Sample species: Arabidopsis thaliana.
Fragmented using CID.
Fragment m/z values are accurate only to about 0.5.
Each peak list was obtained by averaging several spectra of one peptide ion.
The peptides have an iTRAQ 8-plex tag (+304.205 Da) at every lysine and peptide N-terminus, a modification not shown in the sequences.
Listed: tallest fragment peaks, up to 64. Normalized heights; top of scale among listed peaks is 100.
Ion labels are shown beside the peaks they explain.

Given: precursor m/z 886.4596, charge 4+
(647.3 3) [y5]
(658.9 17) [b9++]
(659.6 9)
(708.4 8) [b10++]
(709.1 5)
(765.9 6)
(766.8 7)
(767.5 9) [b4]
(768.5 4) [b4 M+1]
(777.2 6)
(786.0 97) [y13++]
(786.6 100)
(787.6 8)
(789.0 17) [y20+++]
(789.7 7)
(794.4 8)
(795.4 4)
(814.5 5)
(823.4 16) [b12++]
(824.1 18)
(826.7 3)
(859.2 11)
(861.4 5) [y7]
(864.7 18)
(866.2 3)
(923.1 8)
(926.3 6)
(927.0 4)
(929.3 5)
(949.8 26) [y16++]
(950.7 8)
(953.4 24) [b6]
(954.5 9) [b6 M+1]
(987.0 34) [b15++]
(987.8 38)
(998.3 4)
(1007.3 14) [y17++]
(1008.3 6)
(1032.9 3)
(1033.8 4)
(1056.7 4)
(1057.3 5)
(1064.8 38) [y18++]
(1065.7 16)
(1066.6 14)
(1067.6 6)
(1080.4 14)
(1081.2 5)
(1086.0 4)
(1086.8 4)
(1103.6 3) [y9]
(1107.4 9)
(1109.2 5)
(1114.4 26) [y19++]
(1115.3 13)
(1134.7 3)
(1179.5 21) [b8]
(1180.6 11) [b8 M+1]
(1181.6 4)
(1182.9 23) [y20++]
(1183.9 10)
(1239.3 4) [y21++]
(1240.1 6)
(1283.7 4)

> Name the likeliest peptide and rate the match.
{"AFEDADIIHVDDIVDPVRDLETITEELR": "99%"}

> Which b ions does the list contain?
b4, b6, b8, b9, b10, b12 and b15.

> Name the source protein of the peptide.
Obg-like ATPase 1 (YchF1, Q9SA73), residues 128 to 155.